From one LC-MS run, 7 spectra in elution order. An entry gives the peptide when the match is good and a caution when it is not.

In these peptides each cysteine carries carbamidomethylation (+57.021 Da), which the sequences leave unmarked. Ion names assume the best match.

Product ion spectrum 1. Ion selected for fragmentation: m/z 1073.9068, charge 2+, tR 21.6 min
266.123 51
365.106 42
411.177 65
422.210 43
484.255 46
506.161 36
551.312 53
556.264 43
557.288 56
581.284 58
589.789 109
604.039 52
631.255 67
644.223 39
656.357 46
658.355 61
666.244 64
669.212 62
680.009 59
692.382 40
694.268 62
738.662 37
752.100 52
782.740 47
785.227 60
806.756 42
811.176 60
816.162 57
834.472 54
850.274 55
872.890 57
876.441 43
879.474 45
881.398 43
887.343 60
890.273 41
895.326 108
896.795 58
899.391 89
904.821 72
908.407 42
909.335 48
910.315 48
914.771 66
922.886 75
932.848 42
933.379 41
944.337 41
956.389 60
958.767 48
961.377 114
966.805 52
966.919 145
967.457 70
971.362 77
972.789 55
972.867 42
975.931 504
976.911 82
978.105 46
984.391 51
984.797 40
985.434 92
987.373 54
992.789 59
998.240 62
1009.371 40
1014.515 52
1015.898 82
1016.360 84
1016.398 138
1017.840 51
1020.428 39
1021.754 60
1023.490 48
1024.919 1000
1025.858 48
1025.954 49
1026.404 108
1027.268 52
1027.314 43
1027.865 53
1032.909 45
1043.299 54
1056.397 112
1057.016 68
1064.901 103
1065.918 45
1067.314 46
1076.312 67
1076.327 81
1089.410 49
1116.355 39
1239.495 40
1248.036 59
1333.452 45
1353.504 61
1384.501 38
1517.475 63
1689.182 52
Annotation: 1353.50 is y10+, 266.12 is b2+, 631.26 is b5+, 909.34 is b7+, 932.85 is y14-NH3++, 956.39 is y15-H3PO4++, 411.18 is b3-H2O+, 806.76 is b12-H2O++, 895.33 is b14-H3PO4++, 1024.92 is p-H3PO4++, 1064.90 is p-H2O++
Suggested sequence: HQYSDYDY[Phospho]HSSS[Phospho]EKLK - long shot; or HQYSDYDY[Phospho]HSS[Phospho]SEKLK - long shot; or HQYSDYDY[Phospho]HS[Phospho]SSEKLK - long shot; or HQYSDYDYHS[Phospho]S[Phospho]SEKLK - long shot
Same sequence; the site is what is uncertain.
Precursor neutral mass: 2145.799 Da

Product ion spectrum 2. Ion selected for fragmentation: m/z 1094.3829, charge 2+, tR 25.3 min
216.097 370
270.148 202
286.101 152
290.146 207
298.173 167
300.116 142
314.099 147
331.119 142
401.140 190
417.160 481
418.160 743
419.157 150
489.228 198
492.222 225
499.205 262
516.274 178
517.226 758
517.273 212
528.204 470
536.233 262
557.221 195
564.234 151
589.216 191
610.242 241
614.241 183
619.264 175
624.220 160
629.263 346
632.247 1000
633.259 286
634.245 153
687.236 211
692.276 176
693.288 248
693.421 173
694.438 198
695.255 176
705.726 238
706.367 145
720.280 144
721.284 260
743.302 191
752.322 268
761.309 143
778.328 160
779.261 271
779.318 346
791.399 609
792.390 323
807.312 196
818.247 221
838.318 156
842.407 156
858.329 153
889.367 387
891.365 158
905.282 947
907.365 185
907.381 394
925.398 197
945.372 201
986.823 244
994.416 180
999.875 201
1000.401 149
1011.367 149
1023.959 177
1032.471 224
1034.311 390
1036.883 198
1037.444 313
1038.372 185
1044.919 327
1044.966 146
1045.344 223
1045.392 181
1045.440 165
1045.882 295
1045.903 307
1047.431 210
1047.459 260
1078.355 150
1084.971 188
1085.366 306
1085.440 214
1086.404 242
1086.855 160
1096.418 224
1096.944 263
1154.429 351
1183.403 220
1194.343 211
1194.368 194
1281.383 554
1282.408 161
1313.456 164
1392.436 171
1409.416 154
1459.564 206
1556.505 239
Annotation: 290.15 is y2+, 818.25 is y6+, 905.28 is y7+, 1034.31 is y8+, 1194.34 is y9+, 1281.38 is y10+, 1556.51 is y12+, 986.82 is y16++, 216.10 is b2+, 418.16 is b4+, 517.23 is b5+, 632.25 is b6+, 779.32 is b7+, 907.38 is b8+, 994.42 is b9+, 1154.43 is b10+, 720.28 is y6-H3PO4+, 807.31 is y7-H3PO4+, 1183.40 is y10-H3PO4+, 1392.44 is y11-NH3+, 286.10 is b3-NH3+, 499.21 is b5-H2O+, 614.24 is b6-H2O+, 761.31 is b7-H2O+, 889.37 is b8-H2O+, 489.23 is a5+, 1045.39 is p-H3PO4++, 1085.37 is p-H2O++, 417.16 is internal SDVD
Suggested sequence: SQSDVDFQSCESCSNS[Phospho]DR - likely; or SQSDVDFQSCESCS[Phospho]NSDR - long shot
Same sequence; the site is what is uncertain.
Protein's organism: Homo sapiens | Precursor neutral mass: 2186.751 Da

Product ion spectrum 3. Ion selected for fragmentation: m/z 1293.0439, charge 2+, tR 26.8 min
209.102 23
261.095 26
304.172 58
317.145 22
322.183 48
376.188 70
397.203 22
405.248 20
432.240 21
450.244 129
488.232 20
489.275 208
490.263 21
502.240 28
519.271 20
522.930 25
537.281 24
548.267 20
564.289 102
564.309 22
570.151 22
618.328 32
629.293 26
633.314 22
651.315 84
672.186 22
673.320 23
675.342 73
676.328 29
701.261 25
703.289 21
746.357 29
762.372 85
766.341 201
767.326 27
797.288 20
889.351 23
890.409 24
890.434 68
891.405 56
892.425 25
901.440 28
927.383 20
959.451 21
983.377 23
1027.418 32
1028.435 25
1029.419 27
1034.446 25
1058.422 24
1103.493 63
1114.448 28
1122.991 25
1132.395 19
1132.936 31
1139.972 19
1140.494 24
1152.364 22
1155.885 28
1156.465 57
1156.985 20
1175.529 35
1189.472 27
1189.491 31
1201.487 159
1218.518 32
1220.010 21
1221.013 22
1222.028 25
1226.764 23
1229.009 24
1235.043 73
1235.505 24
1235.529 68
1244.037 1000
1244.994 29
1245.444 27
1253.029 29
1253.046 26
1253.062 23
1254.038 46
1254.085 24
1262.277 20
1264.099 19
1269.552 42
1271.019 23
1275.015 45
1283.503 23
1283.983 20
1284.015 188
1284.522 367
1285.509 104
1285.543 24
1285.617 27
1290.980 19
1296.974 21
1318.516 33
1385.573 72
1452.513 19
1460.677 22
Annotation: 376.19 is y3+, 489.28 is y4+, 618.33 is y5+, 675.34 is y6+, 762.37 is y7+, 890.43 is y8+, 1114.45 is y10+, 1201.49 is y11+, 209.10 is b2+, 322.18 is b3+, 450.24 is b4+, 564.29 is b5+, 651.32 is b6+, 766.34 is b7+, 1027.42 is b9+, 1156.47 is b10+, 1269.55 is b11+, 959.45 is y9-H3PO4+, 1103.49 is y11-H3PO4+, 1218.52 is y12-H3PO4+, 1460.68 is y14-H3PO4+, 1175.53 is y22-H3PO4++, 304.17 is b3-H2O+, 432.24 is b4-H2O+, 633.31 is b6-H2O+, 1156.99 is b22-H3PO4++, 1244.04 is p-H3PO4++, 1284.02 is p-H2O++, 1284.52 is p-NH3++
Suggested sequence: HALQNSDCTELDSGS[Phospho]QSGELSNR - very likely
Calculated monoisotopic mass: 2584.0497 Da | Error: +9.1 ppm | Protein's organism: Homo sapiens | Precursor neutral mass: 2584.073 Da

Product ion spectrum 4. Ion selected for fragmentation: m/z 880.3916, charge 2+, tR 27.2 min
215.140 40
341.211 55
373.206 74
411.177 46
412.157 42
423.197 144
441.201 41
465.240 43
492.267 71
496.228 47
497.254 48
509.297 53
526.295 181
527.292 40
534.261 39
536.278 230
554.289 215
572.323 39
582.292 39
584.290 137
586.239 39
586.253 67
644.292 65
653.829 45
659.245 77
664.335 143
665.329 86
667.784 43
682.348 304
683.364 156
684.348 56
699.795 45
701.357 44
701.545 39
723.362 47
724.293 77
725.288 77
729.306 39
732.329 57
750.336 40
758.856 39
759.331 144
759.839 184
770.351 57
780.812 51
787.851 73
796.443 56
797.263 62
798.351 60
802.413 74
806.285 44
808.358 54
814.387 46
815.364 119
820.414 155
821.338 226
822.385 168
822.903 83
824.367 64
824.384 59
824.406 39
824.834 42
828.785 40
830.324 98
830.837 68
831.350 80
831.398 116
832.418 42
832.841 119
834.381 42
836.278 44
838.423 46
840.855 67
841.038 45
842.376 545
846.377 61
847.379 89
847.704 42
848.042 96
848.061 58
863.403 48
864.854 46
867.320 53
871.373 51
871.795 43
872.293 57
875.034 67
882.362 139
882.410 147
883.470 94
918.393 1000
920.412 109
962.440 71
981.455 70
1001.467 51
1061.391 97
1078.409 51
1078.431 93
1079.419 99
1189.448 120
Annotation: 373.21 is y3+, 724.29 is y6+, 821.34 is y7+, 918.39 is y8+, 1078.43 is y9+, 759.33 is y13++, 787.85 is y14++, 441.20 is b6+, 554.29 is b7+, 682.35 is b8+, 842.38 is b9+, 723.36 is y7-H3PO4+, 820.41 is y8-H3PO4+, 1061.39 is y9-NH3+, 1189.45 is y10-NH3+, 750.34 is y13-H2O++, 423.20 is b6-H2O+, 536.28 is b7-H2O+, 664.34 is b8-H2O+, 665.33 is b8-NH3+, 824.37 is b9-H2O+, 526.30 is a7+, 814.39 is a9+, 831.40 is p-H3PO4++, 871.37 is p-H2O++, 759.84 is y13++ M+1
Suggested sequence: AGGGPTLQCPPPSS[Phospho]PEK - likely; or AGGGPTLQCPPPS[Phospho]SPEK - long shot
Same sequence; the site is what is uncertain.
Protein's organism: Homo sapiens | Precursor neutral mass: 1758.769 Da

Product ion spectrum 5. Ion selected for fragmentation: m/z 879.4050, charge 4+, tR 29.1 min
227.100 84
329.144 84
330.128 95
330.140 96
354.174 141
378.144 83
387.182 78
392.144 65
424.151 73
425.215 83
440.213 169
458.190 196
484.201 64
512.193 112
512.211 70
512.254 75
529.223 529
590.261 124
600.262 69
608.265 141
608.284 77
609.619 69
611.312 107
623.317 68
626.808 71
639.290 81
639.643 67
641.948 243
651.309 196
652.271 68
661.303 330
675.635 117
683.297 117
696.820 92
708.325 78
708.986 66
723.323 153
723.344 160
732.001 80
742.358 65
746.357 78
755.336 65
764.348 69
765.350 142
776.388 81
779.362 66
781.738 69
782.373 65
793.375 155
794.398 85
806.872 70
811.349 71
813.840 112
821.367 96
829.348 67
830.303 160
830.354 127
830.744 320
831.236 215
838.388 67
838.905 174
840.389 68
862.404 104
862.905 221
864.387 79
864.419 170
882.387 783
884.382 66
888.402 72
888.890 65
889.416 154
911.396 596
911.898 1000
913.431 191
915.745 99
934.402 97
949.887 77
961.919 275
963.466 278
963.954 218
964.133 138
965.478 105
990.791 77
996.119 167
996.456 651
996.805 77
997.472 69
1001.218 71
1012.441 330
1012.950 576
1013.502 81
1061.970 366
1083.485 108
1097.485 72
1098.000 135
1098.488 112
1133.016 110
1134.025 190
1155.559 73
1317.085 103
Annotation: 888.40 is y8+, 911.40 is y17++, 961.92 is y18++, 1012.44 is y19++, 1061.97 is y20++, 708.33 is y20+++, 1097.49 is y21++, 732.00 is y21+++, 1133.02 is y22++, 779.36 is y23+++, 1317.09 is y26++, 996.12 is y29+++, 329.14 is b3+, 458.19 is b4+, 529.22 is b5+, 882.39 is b8+, 387.18 is y7-H2O++, 764.35 is y15-H3PO4++, 862.40 is y17-H3PO4++, 963.47 is y19-H3PO4++, 512.19 is b5-NH3+, 608.27 is b6-H2O+, 864.39 is b8-H2O+, 330.13 is internal EEA, 354.17 is internal PQQ, 425.22 is internal APQQ, 440.21 is internal PEAAA, 651.31 is internal PQQPEA, 911.90 is y17++ M+1, 1012.95 is y19++ M+1
Suggested sequence: AQEEAPQQPEAAAAVTTPVT[Phospho]PAGHGHPEANSNEK - very likely
Calculated monoisotopic mass: 3513.5798 Da | Error: +3.2 ppm | Protein's organism: Homo sapiens | Precursor neutral mass: 3513.591 Da

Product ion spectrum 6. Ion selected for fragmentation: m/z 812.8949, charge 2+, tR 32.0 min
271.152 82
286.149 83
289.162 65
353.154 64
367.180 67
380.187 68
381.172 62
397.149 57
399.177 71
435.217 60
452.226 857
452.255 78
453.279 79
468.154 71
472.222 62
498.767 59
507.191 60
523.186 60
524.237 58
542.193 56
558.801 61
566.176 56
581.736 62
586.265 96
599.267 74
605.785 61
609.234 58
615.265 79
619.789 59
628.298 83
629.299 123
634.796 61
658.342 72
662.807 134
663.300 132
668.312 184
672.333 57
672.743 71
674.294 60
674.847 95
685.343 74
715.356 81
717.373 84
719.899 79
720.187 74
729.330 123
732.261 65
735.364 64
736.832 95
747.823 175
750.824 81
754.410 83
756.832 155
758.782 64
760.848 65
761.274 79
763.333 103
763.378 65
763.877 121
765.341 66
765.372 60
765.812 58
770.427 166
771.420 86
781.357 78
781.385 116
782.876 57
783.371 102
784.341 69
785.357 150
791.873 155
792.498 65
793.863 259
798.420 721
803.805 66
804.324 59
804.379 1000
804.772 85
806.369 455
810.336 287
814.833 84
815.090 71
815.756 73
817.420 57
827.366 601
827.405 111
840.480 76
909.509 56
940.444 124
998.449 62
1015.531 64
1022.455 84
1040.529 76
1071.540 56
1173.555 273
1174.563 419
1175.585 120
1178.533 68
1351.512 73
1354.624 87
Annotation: 289.16 is y2+, 452.23 is y3+, 827.37 is y6+, 940.44 is y7+, 1354.62 is y11+, 271.15 is b2+, 472.22 is b4+, 586.27 is b5+, 685.34 is b6+, 798.42 is b7+, 1173.56 is b10+, 810.34 is y6-NH3+, 367.18 is b3-H2O+, 668.31 is b6-NH3+, 781.39 is b7-NH3+, 1040.53 is b9-H2O+, 770.43 is a7+, 804.38 is p-NH3++
Suggested sequence: NRNSNVIPYDYNR - near certain
Calculated monoisotopic mass: 1623.7754 Da | Error: -0.1 ppm | Protein's organism: Homo sapiens | Precursor neutral mass: 1623.775 Da

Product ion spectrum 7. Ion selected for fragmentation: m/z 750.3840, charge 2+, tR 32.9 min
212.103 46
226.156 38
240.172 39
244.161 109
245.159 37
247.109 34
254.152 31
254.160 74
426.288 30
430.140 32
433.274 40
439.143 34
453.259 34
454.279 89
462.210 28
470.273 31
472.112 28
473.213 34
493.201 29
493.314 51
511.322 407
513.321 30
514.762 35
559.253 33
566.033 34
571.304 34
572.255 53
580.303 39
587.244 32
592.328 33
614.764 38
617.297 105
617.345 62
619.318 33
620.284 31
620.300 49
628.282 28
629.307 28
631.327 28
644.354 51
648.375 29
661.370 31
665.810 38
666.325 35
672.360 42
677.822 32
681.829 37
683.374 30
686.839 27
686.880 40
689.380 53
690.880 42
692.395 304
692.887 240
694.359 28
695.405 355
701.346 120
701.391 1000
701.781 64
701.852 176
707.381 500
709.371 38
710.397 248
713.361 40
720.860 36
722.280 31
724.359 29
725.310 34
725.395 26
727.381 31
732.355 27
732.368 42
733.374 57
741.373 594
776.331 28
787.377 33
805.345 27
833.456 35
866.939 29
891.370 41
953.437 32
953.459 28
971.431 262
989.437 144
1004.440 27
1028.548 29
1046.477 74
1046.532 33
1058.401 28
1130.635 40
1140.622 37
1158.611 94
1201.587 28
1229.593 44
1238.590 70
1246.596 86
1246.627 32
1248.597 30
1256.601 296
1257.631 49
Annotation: 244.16 is y2+, 511.32 is y5+, 695.41 is y7+, 1046.48 is y10+, 580.30 is y11++, 1246.60 is y12+, 254.16 is b2+, 454.28 is b4+, 805.35 is b7+, 989.44 is b9+, 572.26 is b11++, 1256.60 is b12+, 226.16 is y2-H2O+, 1229.59 is y12-NH3+, 707.38 is b7-H3PO4+, 971.43 is b9-H2O+, 1158.61 is b12-H3PO4+, 1238.59 is b12-H2O+, 620.30 is b12-NH3++, 701.39 is p-H3PO4++, 741.37 is p-H2O++
Suggested sequence: RPSLPSS[Phospho]PSPGLPK - toss-up; or RPSLPS[Phospho]SPSPGLPK - toss-up
Same sequence; the site is what is uncertain.
Protein's organism: Homo sapiens | Precursor neutral mass: 1498.753 Da

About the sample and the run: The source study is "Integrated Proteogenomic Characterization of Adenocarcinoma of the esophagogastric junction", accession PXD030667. Origin (species): Homo sapiens. Enzyme used for proteolysis: trypsin. Instrument | autoflex.